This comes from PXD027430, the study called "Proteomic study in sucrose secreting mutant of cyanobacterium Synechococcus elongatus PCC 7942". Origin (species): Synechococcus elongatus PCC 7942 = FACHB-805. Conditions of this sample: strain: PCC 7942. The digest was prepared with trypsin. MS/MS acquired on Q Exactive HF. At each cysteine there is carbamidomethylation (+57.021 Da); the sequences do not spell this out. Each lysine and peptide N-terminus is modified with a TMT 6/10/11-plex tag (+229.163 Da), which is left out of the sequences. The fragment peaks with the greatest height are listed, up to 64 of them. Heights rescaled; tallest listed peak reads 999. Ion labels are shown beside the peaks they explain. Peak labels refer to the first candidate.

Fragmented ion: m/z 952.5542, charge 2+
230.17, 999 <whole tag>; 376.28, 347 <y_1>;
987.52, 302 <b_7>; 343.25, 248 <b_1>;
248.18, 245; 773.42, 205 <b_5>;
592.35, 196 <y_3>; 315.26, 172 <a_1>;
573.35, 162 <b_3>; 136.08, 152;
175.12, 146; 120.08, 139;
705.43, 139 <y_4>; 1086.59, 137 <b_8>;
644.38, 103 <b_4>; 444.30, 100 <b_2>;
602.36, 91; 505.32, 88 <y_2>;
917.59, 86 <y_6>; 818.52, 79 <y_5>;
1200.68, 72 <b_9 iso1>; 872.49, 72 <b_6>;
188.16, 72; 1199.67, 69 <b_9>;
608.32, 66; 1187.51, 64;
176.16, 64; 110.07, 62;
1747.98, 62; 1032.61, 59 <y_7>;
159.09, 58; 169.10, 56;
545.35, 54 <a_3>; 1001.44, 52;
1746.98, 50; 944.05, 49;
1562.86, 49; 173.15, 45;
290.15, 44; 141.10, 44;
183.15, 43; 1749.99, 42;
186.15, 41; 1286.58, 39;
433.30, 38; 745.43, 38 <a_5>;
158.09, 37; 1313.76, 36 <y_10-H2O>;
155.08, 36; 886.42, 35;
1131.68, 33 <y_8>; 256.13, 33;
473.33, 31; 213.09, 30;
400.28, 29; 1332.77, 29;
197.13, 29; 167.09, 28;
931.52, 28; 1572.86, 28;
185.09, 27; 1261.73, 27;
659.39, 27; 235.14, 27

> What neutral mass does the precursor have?
1903.094 Da. Working: subtract the proton mass 1.00728 from the m/z, then multiply by 2.

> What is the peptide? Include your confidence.
LTEAEVDVILSEK
Match confidence: 0.99